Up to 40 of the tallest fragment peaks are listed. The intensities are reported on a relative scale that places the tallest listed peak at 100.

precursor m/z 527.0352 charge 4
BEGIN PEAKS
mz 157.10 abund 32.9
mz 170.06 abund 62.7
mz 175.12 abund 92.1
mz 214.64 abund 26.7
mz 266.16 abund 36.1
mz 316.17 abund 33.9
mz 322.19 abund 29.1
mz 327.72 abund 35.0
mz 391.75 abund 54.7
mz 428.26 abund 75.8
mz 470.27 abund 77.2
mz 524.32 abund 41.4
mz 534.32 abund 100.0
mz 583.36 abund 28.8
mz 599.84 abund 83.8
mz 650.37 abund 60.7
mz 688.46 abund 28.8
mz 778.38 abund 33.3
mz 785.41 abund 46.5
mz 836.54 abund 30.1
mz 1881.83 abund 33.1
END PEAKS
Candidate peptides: {"HKVMYFTMGIDQLPLRR": 0.90}
Chemical formula: C95H153N27O23S2 | Calculated monoisotopic mass: 2104.1074 Da | Error: +2.0 ppm | Explained intensity: 44% | Bond coverage: 7 of 16 | Source protein: Uncharacterized protein (LtaPh_2211700, A0A640KGL0) | Protein positions: 41-57 | Precursor neutral mass: 2104.112 Da | Stretches of unproven order: H1-K2, V3-F6, G9-D11, L13-R16
Fragment ions: 175.12 (y1 +R), 327.72 (y5++), 391.75 (y6++ +Q), 534.32 (y9++ +GID), 599.84 (y10++ +M), 650.37 (y11++ +T), 266.16 (b2 +HK)

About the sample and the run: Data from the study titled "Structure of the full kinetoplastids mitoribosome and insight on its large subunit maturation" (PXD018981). Species in the dataset: Leishmania tarentolae and Trypanosoma cruzi cruzi. enzyme=trypsin. Acquisition: HCD on Q Exactive.